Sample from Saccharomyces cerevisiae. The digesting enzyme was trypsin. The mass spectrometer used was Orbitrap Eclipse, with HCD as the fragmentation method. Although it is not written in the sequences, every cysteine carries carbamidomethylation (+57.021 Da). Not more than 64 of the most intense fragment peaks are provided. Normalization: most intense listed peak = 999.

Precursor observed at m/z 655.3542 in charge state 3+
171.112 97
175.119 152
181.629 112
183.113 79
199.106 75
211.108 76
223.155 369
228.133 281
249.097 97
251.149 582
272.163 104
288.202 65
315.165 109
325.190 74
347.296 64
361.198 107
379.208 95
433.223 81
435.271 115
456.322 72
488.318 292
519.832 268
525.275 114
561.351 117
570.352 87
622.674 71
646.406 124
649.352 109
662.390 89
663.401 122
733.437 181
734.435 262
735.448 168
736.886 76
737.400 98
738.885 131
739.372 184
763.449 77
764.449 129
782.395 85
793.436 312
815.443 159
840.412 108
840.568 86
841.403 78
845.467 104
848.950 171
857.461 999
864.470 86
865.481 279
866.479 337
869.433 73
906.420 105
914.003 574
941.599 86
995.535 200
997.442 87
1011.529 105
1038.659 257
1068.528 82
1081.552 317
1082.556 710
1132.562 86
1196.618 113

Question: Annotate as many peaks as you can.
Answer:
175.12 y1
223.16 a2
251.15 b2
288.20 y2
361.20 b3-H2O
379.21 b3
488.32 y4
649.35 precursor-H2O^3+
736.89 y13^2+
738.89 b13^2+
782.40 b14^2+
793.44 y14^2+
845.47 y7
848.95 y15-NH3^2+
857.46 y15^2+
914.00 y16^2+
1132.56 y10

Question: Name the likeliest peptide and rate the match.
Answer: HLQLAIRGDDELDSLIR
How sure: 0.99